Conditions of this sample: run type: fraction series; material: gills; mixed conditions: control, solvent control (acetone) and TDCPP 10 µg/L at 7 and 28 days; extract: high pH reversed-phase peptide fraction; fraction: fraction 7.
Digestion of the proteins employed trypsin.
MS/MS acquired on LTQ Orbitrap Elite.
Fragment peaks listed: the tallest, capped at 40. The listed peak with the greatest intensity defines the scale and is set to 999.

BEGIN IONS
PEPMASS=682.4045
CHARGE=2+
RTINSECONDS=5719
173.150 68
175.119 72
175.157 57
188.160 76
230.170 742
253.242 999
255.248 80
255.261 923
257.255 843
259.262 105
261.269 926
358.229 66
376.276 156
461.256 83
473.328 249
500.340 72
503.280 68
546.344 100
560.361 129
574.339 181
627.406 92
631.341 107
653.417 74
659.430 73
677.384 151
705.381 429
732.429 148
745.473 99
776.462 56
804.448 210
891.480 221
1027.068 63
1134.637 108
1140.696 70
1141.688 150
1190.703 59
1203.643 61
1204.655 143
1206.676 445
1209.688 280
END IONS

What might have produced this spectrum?
(+229.16)-GSSLMVSPK(+229.16), 99%

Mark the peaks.
230.17 (whole tag), 376.28 (y(1)), 461.26 (b(3)), 473.33 (y(2)), 546.34 (a(4)), 560.36 (y(3)), 574.34 (b(4)), 659.43 (y(4)), 677.38 (a(5)), 705.38 (b(5)), 804.45 (b(6)), 891.48 (b(7))

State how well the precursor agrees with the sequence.
Error -0.2 ppm vs. calculated m/z 682.4046.

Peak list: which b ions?
b3, b4, b5, b6 and b7.